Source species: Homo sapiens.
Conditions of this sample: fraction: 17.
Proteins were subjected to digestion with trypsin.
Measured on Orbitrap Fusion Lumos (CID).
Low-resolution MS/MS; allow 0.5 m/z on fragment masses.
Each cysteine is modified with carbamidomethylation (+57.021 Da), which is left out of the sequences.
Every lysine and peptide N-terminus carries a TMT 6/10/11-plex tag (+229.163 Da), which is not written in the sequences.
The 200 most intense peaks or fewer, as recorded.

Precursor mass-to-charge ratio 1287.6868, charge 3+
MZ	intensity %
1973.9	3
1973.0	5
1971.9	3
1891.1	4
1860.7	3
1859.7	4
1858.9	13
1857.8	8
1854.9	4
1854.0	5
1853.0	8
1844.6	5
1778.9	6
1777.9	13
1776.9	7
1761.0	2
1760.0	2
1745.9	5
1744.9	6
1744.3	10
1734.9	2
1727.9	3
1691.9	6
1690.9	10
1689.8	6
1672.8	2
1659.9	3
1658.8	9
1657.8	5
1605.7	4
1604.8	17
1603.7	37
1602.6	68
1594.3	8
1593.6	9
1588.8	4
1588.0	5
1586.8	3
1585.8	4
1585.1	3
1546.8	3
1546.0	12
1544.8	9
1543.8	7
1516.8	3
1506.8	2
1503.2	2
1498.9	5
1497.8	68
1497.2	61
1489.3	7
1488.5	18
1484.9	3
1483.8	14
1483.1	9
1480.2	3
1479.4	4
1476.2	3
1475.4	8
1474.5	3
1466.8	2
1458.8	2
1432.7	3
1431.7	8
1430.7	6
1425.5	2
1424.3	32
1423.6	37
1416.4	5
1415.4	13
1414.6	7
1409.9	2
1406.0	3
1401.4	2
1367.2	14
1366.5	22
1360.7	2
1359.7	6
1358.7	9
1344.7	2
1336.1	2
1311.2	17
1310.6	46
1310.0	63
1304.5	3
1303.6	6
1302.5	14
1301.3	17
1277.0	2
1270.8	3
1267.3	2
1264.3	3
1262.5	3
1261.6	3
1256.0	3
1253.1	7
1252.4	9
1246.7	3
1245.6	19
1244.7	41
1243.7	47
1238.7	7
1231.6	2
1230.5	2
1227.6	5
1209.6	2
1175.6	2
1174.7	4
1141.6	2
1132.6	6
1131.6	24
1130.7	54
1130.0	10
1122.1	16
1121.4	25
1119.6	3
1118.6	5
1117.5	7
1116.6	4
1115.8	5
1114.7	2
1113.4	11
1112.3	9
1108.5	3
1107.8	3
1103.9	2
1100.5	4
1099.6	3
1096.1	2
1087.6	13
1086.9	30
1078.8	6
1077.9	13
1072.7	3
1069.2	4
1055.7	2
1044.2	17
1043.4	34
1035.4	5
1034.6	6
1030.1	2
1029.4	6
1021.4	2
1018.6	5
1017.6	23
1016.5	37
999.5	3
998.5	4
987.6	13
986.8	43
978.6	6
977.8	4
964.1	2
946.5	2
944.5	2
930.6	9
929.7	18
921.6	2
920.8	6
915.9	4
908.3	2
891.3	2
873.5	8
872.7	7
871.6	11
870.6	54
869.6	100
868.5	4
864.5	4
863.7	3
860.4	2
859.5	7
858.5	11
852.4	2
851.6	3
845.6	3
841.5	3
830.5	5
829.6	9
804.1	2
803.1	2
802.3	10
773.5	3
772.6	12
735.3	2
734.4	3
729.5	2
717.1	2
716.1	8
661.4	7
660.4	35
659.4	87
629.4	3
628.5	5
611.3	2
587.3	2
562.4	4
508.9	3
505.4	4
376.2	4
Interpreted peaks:
376.2 → y1
505.4 → y2
562.4 → y3
659.4 → y4
869.6 → y6
1130.7 → y8
1243.7 → y9
1358.7 → y10
1689.8 → y13
1776.9 → y14
628.5 → b3
729.5 → b4
858.5 → b5
1117.5 → b8
1174.7 → b9
1430.7 → b11
1543.8 → b12
1657.8 → b13
829.6 → b13 2+
1744.9 → b14
1971.9 → b16
986.8 → b16 2+
1043.4 → b17 2+
1086.9 → b18 2+
1130.0 → b19 2+
1252.4 → b21 2+
1310.0 → b22 2+
1366.5 → b23 2+
1497.2 → b25 2+
1585.8 → y12-NH3
841.5 → b5-NH3
1099.6 → b8-H2O
1727.9 → b14-NH3
772.6 → b12 2+ or y5
929.7 → b15 2+ or b6
1016.5 → y7 or b7
1423.6 → y24 2+ or b24 2+
660.4 → y4 isotope
859.5 → b5 isotope
870.6 → y6 isotope
1118.6 → b8 isotope
1131.6 → y8 isotope
1175.6 → b9 isotope
1244.7 → y9 isotope
1359.7 → y10 isotope
1586.8 → y12-NH3 isotope
1745.9 → b14 isotope
Potential peptides:
1. RLETEASTGQQLNSLNLSSPFDLNFPLPGEK | 99%
PTMs: only the fixed ones | Elemental formula: C165[13C]8H276N42[15N]2O55 | Precursor error: +0.6 ppm | Taxon: Homo sapiens | Observed mass: 3860.039 Da